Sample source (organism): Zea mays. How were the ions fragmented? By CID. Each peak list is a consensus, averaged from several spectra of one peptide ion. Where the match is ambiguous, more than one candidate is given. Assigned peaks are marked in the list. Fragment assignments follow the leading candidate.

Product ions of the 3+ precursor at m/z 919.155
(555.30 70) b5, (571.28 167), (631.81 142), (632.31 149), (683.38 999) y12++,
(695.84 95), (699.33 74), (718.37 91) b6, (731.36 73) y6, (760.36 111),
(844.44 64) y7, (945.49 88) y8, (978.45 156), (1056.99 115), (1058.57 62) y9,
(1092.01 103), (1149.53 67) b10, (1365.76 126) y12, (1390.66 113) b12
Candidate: QAIIEYSTENLQPPILTIEDAIQR
Reliability: 90%
Also possible: n/a
Bond coverage: 8 of 23
Residues whose order the peaks leave open: Q1-E5, S7-N10, L11-Q12, P13-I15, E19-R24